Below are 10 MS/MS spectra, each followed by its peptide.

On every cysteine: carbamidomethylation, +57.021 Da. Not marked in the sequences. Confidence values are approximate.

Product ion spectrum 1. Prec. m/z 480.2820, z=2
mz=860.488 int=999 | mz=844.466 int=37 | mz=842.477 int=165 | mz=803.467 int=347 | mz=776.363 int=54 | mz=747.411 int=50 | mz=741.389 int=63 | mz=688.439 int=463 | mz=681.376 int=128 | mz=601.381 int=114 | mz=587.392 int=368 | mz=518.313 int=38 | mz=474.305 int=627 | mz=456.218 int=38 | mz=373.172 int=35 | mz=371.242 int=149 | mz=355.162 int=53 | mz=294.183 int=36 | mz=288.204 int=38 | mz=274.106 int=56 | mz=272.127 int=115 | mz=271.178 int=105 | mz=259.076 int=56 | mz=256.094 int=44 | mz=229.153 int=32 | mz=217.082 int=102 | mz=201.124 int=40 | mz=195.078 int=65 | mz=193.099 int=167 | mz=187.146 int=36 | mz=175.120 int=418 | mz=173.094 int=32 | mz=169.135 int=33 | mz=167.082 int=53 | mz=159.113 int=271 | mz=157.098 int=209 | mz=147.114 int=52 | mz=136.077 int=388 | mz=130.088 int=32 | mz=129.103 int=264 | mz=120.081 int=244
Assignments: 175.120 [y1 +R], 288.204 [y2 +I], 474.305 [y4 +SV], 587.392 [y5 +I], 688.439 [y6 +T], 803.467 [y7 +D], 860.488 [y8 +G], 157.098 [b2 +VG], 272.127 [b3 +D], 373.172 [b4 +T], 271.178 [y2-NH3], 842.477 [y8-H2O], 355.162 [b4-H2O], 129.103 [a2], 201.124 [IS internal], 217.082 [DT internal], 256.094 [GDT-H2O internal], 274.106 [GDT internal]
Match: VGDTISVIR
Match confidence: secure
Chemical formula: C41H74N12O14
Mass error: +4.9 ppm
Intensity explained: 67%
Observed mass: 958.549 Da
Order not fixed by the main ion series: S6-V7

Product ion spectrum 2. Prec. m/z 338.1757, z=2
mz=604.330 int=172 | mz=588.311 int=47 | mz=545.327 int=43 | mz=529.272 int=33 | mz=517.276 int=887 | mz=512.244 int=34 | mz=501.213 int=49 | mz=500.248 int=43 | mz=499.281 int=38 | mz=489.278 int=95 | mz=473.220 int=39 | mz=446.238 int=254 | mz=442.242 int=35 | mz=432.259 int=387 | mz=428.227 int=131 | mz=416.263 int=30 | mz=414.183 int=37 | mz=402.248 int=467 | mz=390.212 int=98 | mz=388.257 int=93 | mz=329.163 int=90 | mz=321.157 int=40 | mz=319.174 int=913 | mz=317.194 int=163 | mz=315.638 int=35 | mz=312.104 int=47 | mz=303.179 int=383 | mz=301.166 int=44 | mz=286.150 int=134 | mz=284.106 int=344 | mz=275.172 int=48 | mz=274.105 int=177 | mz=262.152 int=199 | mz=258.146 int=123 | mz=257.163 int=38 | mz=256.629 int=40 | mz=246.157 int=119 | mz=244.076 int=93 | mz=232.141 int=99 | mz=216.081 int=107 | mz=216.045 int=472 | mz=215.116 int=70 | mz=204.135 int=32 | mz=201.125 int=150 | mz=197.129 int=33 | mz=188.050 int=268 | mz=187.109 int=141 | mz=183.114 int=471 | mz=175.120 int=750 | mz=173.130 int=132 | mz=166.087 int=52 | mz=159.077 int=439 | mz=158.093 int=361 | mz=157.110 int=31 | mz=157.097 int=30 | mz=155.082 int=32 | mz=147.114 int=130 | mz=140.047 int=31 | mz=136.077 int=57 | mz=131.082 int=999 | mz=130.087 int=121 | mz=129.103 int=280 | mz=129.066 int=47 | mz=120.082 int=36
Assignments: 175.120 [y1 +R], 232.141 [y2 +G], 303.179 [y3 +A], 402.248 [y4 +V], 517.276 [y5 +D], 588.311 [y6 +A], 159.077 [b2 +SA], 274.105 [b3 +D], 157.110 [y1-H2O], 158.093 [y1-NH3], 215.116 [y2-NH3], 286.150 [y3-NH3], 500.248 [y5-NH3], 131.082 [a2], 129.066 [AG internal]
Match: SADVAGR
Match confidence: secure
Chemical formula: C26H46N10O11
Mass error: +3.1 ppm
Intensity explained: 43%
Observed mass: 674.337 Da
Order not fixed by the main ion series: none

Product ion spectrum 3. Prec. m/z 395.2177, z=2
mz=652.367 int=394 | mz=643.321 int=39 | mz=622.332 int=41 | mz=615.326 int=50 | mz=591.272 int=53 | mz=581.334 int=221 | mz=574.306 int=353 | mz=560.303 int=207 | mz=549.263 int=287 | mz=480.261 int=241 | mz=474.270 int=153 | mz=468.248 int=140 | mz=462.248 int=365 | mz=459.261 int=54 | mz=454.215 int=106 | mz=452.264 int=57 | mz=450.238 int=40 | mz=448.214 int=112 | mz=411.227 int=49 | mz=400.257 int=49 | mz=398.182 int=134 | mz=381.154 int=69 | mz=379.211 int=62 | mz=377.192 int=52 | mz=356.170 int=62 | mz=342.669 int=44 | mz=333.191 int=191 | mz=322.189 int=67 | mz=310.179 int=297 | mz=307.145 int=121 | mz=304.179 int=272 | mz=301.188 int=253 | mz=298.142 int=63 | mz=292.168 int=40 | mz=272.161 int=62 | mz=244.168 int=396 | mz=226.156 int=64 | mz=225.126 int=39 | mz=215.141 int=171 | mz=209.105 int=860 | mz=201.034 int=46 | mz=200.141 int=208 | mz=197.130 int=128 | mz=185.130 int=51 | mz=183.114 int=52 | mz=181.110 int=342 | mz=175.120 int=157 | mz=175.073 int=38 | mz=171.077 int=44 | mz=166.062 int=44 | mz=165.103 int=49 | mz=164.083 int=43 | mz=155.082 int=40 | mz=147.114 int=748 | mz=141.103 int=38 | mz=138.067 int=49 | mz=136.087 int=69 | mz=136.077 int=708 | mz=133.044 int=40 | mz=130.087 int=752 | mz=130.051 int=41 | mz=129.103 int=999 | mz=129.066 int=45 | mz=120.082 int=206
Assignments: 147.114 [y1 +K], 310.179 [y2 +Y], 411.227 [y3 +T], 468.248 [y4 +G], 581.334 [y5 +L], 652.367 [y6 +A], 209.105 [b2 +HA], 322.189 [b3 +L], 379.211 [b4 +G], 480.261 [b5 +T], 643.321 [b6 +Y], 129.103 [y1-H2O], 130.087 [y1-NH3], 292.168 [y2-H2O], 450.238 [y4-H2O], 304.179 [b3-H2O], 462.248 [b5-H2O], 181.110 [a2], 452.264 [a5], 615.326 [a6], 185.130 [AL internal], 272.161 [LGT internal], 136.077 [imm. Y]
Match: HALGTYK
Match confidence: secure
Chemical formula: C36H56N10O10
Mass error: +3.5 ppm
Intensity explained: 61%
Observed mass: 788.421 Da
Order not fixed by the main ion series: none

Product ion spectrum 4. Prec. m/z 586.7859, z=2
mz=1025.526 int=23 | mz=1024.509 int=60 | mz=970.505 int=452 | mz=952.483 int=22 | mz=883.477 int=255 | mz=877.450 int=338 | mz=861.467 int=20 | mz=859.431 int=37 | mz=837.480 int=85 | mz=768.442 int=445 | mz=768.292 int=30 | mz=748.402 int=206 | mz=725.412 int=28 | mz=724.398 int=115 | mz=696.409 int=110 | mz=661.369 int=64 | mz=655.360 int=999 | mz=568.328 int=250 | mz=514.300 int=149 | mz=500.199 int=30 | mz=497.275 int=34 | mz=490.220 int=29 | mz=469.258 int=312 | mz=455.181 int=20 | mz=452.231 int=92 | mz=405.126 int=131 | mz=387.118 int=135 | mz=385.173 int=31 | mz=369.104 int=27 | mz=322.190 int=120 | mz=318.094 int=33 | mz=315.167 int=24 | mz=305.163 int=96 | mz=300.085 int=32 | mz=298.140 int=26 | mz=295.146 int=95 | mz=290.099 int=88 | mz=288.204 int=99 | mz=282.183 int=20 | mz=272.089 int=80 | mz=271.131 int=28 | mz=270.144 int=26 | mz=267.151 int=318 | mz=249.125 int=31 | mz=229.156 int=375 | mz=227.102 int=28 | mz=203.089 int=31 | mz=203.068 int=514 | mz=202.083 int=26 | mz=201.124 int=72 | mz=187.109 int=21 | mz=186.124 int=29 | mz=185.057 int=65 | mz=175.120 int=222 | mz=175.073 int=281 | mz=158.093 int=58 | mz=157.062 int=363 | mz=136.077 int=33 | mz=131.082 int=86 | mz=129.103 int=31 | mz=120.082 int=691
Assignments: 175.120 [y1 +R], 322.190 [y2 +F], 469.258 [y3 +F], 568.328 [y4 +V], 655.360 [y5 +S], 768.442 [y6 +L], 883.477 [y7 +D], 970.505 [y8 +S], 203.068 [b2 +SD], 290.099 [b3 +S], 405.126 [b4 +D], 158.093 [y1-NH3], 305.163 [y2-NH3], 452.231 [y3-NH3], 952.483 [y8-H2O], 185.057 [b2-H2O], 272.089 [b3-H2O], 387.118 [b4-H2O], 500.199 [b5-H2O], 175.073 [a2], 187.109 [SV internal], 201.124 [LS internal], 267.151 [FF-CO internal], 295.146 [FF internal], 300.085 [DSD-H2O internal], 318.094 [DSD internal], 120.082 [imm. F]
Match: SDSDLSVFFR
Match confidence: secure
Chemical formula: C52H77N13O18
Mass error: +5.4 ppm
Intensity explained: 69%
Taxon: Arabidopsis thaliana
Observed mass: 1171.557 Da
Order not fixed by the main ion series: S1-D2

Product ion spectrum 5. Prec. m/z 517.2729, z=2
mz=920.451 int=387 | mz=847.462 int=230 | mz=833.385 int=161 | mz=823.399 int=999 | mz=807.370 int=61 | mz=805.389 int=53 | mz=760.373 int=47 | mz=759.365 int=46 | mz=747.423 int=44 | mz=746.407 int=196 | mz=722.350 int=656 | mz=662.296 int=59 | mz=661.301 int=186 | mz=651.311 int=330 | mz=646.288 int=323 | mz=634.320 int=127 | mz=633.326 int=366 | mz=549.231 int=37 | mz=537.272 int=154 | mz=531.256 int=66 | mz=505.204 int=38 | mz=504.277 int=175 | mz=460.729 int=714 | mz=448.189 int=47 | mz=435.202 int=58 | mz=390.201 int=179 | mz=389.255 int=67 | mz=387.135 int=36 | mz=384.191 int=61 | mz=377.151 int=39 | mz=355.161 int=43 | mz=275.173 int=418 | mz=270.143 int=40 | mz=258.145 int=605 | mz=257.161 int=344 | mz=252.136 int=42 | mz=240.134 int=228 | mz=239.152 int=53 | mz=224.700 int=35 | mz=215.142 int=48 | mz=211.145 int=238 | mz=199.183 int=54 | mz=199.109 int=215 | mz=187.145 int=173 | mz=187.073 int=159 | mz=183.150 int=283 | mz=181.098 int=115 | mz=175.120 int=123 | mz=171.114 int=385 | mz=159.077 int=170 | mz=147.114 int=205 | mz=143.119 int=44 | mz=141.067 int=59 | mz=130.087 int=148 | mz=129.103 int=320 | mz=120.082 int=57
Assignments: 147.114 [y1 +K], 275.173 [y2 +Q], 390.201 [y3 +D], 537.272 [y4 +F], 651.311 [y5 +N], 722.350 [y6 +A], 823.399 [y7 +T], 920.451 [y8 +P], 460.729 [y8++], 211.145 [b2 +LP], 759.365 [b7], 129.103 [y1-H2O], 130.087 [y1-NH3], 257.161 [y2-H2O], 258.145 [y2-NH3], 805.389 [y7-H2O], 183.150 [a2], 171.114 [PT-CO internal], 181.098 [PT-H2O internal], 199.109 [PT internal], 384.191 [PTAN internal], 505.204 [NFDQ internal], 531.256 [PTANF internal], 646.288 [PTANFD internal], 120.082 [imm. F]
Match: LPTANFDQK
Match confidence: secure
Chemical formula: C46H72N12O15
Mass error: +7.0 ppm
Intensity explained: 70%
Observed mass: 1032.531 Da
Order not fixed by the main ion series: none

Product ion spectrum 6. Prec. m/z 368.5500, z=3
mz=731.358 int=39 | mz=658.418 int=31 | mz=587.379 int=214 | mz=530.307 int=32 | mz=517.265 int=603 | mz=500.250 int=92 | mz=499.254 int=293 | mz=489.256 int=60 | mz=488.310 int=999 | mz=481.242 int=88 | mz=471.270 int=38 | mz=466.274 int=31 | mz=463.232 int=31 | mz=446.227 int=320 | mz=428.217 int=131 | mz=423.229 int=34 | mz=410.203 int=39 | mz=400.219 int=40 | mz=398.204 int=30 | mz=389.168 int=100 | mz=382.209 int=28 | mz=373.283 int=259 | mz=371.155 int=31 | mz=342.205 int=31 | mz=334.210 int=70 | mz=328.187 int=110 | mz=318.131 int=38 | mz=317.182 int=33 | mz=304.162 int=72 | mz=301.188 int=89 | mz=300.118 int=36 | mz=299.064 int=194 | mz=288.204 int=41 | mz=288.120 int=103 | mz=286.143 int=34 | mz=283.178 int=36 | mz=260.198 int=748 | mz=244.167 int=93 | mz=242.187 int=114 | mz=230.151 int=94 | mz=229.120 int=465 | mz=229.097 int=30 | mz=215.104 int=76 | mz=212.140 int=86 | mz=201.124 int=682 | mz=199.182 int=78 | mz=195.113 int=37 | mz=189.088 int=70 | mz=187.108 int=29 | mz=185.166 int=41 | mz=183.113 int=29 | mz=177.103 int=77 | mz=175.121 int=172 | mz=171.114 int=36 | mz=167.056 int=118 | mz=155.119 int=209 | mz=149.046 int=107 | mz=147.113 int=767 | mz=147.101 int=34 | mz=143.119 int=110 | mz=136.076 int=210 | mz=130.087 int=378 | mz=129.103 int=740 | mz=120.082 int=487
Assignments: 147.113 [y1 +K], 260.198 [y2 +L], 373.283 [y3 +I], 488.310 [y4 +D], 587.379 [y5 +V], 658.418 [y6 +A], 230.151 [b2 +KT], 317.182 [b3 +S], 446.227 [b4 +E], 517.265 [b5 +A], 731.358 [b7 +VD], 129.103 [y1-H2O], 130.087 [y1-NH3], 242.187 [y2-H2O], 212.140 [b2-H2O], 428.217 [b4-H2O], 215.104 [b4-NH3++], 499.254 [b5-H2O], 143.119 [AV-CO internal], 171.114 [AV internal], 189.088 [TS internal], 201.124 [DI-CO internal], 229.120 [DI internal], 286.143 [AVD internal], 288.120 [SEA internal], 300.118 [TSE-H2O internal], 318.131 [TSE internal], 328.187 [VDI internal], 342.205 [DIL internal], 389.168 [TSEA internal]
Match: KTSEAVDILK
Match confidence: secure
Chemical formula: C48H86N12O17
Mass error: +4.3 ppm
Intensity explained: 73%
Observed mass: 1102.628 Da
Order not fixed by the main ion series: K1-T2

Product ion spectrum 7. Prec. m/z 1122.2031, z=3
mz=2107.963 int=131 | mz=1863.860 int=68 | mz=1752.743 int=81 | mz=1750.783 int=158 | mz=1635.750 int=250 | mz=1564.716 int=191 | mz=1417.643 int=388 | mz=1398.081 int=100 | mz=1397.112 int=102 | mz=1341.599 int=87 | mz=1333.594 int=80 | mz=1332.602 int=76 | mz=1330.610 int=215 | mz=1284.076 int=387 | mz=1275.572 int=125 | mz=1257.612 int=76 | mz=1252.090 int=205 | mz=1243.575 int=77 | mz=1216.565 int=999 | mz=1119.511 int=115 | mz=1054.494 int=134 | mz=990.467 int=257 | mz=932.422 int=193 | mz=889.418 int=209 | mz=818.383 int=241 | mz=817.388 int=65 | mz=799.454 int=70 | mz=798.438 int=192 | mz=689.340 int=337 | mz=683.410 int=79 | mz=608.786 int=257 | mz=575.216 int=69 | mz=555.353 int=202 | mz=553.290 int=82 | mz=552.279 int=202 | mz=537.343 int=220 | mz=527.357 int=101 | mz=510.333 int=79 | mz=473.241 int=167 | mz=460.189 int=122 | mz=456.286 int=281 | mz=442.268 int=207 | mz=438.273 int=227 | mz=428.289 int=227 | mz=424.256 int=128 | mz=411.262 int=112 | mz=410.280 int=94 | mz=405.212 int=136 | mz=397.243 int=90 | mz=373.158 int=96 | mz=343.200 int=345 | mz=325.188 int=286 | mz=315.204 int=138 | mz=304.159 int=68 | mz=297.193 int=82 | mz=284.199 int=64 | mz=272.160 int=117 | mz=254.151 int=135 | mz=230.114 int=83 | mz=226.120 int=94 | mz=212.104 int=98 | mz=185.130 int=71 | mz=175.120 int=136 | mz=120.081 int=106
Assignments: 175.120 [y1 +R], 304.159 [y2 +E], 405.212 [y3 +T], 552.279 [y4 +F], 689.340 [y5 +H], 818.383 [y6 +E], 889.418 [y7 +A], 990.467 [y8 +T], 1119.511 [y9 +E], 1216.565 [y10 +P], 608.786 [y10++], 1330.610 [y11 +N], 1417.643 [y12 +S], 1564.716 [y13 +F], 1635.750 [y14 +A], 1750.783 [y15 +D], 1863.860 [y16 +L], 2107.963 [y18 +PF], 1054.494 [y18++], 1284.076 [y22++], 1341.599 [y23++ +D], 272.160 [b3 +LGT], 343.200 [b4 +A], 456.286 [b5 +L], 555.353 [b6 +V], 683.410 [b7 +Q], 798.438 [b8 +D], 1257.612 [b12], 1252.090 [y22-CH4SO++], 1275.572 [y22-NH3++], 1332.602 [y23-H2O++], 1397.112 [y24-NH3++], 254.151 [b3-H2O], 325.188 [b4-H2O], 438.273 [b5-H2O], 537.343 [b6-H2O], 315.204 [a4], 428.289 [a5], 527.357 [a6], 185.130 [AL internal], 212.104 [NP internal], 226.120 [PQ internal], 230.114 [GTA internal], 284.199 [ALV internal], 373.158 [PQM(+15.99) internal], 460.189 [PQM(+15.99)S internal], 473.241 [PFLD internal], 120.081 [imm. F]
Match: LGTALVQDPQM(+15.99)SPFLDAFSNPETAEHFTER
Match confidence: secure
Chemical formula: C148H222N38O50S
Mass error: +4.7 ppm
Intensity explained: 85%
Observed mass: 3363.587 Da
Order not fixed by the main ion series: L1-T3, P9-S12, P13-F14

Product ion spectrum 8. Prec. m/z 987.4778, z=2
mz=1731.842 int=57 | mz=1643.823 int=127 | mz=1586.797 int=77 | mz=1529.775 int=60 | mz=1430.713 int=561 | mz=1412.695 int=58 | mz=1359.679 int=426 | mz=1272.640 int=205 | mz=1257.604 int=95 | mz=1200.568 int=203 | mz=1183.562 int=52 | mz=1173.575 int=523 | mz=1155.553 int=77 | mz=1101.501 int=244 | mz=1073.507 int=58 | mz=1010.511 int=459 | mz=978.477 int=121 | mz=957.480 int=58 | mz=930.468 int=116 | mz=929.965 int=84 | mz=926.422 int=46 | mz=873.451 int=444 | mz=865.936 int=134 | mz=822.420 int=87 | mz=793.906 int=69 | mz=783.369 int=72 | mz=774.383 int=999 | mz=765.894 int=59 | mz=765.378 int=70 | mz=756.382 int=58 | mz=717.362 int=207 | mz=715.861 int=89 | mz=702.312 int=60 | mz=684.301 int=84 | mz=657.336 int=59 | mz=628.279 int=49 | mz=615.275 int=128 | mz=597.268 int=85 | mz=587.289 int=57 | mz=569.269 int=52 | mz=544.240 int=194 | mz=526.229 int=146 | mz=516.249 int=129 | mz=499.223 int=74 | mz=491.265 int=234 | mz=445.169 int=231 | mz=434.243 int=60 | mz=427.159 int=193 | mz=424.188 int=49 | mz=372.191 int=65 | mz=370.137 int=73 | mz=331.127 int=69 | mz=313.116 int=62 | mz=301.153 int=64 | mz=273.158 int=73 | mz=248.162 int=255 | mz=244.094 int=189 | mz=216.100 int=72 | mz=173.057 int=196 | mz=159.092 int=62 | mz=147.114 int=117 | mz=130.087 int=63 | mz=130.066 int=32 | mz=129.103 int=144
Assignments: 147.114 [y1 +K], 248.162 [y2 +T], 434.243 [y3 +W], 491.265 [y4 +G], 717.362 [y6 +PE], 774.383 [y7 +G], 873.451 [y8 +V], 1010.511 [y9 +H], 1173.575 [y10 +Y], 587.289 [y10++], 1272.640 [y11 +V], 1359.679 [y12 +S], 1430.713 [y13 +A], 715.861 [y13++], 1529.775 [y14 +V], 1586.797 [y15 +G], 793.906 [y15++], 1643.823 [y16 +G], 822.420 [y16++], 865.936 [y17++ +S], 929.965 [y19++ +GA], 173.057 [b2 +DG], 244.094 [b3 +A], 331.127 [b4 +S], 445.169 [b6 +GG], 544.240 [b7 +V], 615.275 [b8 +A], 702.312 [b9 +S], 1101.501 [b12 +VYH], 1200.568 [b13 +V], 1257.604 [b14 +G], 129.103 [y1-H2O], 130.087 [y1-NH3], 756.382 [y7-H2O], 1155.553 [y10-H2O], 1412.695 [y13-H2O], 313.116 [b4-H2O], 370.137 [b5-H2O], 427.159 [b6-H2O], 526.229 [b7-H2O], 597.268 [b8-H2O], 684.301 [b9-H2O], 783.369 [b10-H2O], 216.100 [a3], 1073.507 [a12], 978.477 [precursor-H2O++], 301.153 [SGGV internal], 159.092 [imm. W], 930.468 [y19++ 13C]
Match: DGASGGVASVYHVGPEGWTK
Match confidence: secure
Chemical formula: C87H128N24O29
Mass error: +6.7 ppm
Intensity explained: 90%
Observed mass: 1972.941 Da
Order not fixed by the main ion series: P15-E16

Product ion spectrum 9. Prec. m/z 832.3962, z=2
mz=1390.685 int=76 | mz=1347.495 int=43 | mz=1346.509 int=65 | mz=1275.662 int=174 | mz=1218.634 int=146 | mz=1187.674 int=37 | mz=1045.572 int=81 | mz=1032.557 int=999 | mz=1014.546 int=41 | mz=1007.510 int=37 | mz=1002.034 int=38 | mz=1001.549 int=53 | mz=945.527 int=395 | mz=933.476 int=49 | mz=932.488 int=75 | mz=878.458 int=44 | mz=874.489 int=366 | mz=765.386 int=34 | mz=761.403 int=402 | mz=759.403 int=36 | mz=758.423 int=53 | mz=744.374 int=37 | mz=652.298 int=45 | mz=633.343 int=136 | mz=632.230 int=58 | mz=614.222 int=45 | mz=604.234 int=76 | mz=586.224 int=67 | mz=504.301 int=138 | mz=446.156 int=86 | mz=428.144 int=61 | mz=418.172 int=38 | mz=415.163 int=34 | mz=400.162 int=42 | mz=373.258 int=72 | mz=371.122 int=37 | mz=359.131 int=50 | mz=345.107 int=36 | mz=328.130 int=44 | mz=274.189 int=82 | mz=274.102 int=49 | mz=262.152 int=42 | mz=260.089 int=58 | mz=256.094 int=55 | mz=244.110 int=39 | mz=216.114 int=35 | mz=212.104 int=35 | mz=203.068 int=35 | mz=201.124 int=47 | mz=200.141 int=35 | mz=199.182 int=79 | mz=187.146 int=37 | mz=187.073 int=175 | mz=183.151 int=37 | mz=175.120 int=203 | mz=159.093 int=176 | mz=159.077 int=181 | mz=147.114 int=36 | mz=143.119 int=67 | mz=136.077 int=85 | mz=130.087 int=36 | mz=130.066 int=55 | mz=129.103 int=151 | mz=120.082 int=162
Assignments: 175.120 [y1 +R], 274.189 [y2 +V], 373.258 [y3 +V], 504.301 [y4 +M], 633.343 [y5 +E], 761.403 [y6 +Q], 874.489 [y7 +I], 945.527 [y8 +A], 1032.557 [y9 +S], 1218.634 [y10 +W], 1275.662 [y11 +G], 1390.685 [y12 +D], 187.073 [b2 +DA], 274.102 [b3 +S], 446.156 [b5 +DG], 632.230 [b6 +W], 744.374 [y6-NH3], 1014.546 [y9-H2O], 256.094 [b3-H2O], 371.122 [b4-H2O], 428.144 [b5-H2O], 614.222 [b6-H2O], 159.077 [a2], 203.068 [SD internal], 216.114 [GW-CO internal], 244.110 [GW internal], 260.089 [SDG internal], 159.093 [imm. W]
Match: DASDGWSAIQEMVVR
Match confidence: secure
Chemical formula: C70H110N20O25S
Mass error: +6.4 ppm
Intensity explained: 69%
Observed mass: 1662.778 Da
Order not fixed by the main ion series: D1-A2

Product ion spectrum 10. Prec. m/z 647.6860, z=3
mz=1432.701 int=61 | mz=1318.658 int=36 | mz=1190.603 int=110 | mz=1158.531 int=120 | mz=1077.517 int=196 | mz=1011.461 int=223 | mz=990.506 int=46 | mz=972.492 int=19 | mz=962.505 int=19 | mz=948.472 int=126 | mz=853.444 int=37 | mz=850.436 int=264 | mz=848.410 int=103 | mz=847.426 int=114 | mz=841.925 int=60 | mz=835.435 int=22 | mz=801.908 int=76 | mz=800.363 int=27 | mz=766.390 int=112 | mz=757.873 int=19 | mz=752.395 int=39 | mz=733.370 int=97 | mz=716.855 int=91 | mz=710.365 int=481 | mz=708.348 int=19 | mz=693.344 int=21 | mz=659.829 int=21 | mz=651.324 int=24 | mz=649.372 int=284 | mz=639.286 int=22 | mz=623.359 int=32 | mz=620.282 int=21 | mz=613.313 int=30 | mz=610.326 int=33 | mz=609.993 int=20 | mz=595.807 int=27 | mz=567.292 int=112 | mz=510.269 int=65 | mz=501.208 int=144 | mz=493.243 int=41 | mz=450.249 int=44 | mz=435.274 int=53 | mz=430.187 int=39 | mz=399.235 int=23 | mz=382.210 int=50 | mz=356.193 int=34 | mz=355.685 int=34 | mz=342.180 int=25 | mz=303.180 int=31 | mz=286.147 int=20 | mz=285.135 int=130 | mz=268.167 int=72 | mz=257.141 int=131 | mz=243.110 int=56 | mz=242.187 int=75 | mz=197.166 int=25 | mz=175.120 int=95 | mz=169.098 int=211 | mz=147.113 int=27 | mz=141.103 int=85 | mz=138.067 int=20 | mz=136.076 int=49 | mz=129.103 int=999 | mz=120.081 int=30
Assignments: 175.120 [y1 +R], 303.180 [y2 +Q], 450.249 [y3 +F], 613.313 [y4 +Y], 710.365 [y5 +P], 355.685 [y5++], 847.426 [y6 +H], 948.472 [y7 +T], 1077.517 [y8 +E], 1190.603 [y9 +I], 595.807 [y9++], 1318.658 [y10 +Q], 659.829 [y10++], 1432.701 [y11 +N], 716.855 [y11++], 766.390 [y12++ +V], 801.908 [y13++ +A], 850.436 [y14++ +P], 567.292 [y14+++], 609.993 [y15+++ +K], 242.187 [b2 +IK], 693.344 [y5-NH3], 651.324 [y10-NH3++], 708.348 [y11-NH3++], 757.873 [y12-NH3++], 841.925 [y14-NH3++], 268.167 [PAV internal], 342.180 [VNQ internal], 356.193 [NQI internal], 382.210 [PAVN internal], 510.269 [PAVNQ internal], 120.081 [imm. F], 136.076 [imm. Y], 610.326 [y15+++ 13C]
Match: IKPAVNQIETHPYFQR
Match confidence: secure
Chemical formula: C89H137N25O24
Mass error: +4.8 ppm
Intensity explained: 46%
Observed mass: 1940.036 Da
Order not fixed by the main ion series: none

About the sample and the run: The analysed material came from Arabidopsis thaliana. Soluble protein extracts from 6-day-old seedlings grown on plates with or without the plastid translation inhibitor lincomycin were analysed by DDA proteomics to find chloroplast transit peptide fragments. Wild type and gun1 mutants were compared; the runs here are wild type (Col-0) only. The protease here was trypsin. Data were collected on Q Exactive.